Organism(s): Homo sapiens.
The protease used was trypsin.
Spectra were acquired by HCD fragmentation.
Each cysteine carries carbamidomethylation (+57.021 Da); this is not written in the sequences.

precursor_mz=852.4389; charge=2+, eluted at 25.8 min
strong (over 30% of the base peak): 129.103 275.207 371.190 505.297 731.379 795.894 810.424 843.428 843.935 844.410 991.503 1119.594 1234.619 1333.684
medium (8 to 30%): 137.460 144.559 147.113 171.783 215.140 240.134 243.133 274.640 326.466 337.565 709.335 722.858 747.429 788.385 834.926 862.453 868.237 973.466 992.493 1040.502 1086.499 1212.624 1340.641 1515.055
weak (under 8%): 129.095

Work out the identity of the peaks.
129.103 y(1)-H2O
147.113 y(1)
215.140 a(2)
243.133 b(2)
275.207 y(2)
371.190 b(3)
505.297 y(4)
722.858 y(12)-NH3++
731.379 y(12)++
747.429 y(6)
795.894 y(13)++
843.428 prec-H2O++
843.935 prec-NH3++
862.453 y(7)
991.503 y(8)
1086.499 b(9)
1119.594 y(9)
1234.619 y(10)
1333.684 y(11)

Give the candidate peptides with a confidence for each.
1. IEQVDKEDEITEKK | very strong, 99%

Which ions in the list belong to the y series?
y1, y2, y4, y6, y7, y8, y9, y10, y11, y12 and y13.

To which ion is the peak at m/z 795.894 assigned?
The peak at m/z 795.894 comes from y(13)++, that is, the last 13 residues (EQVDKEDEITEKK), charge 2+.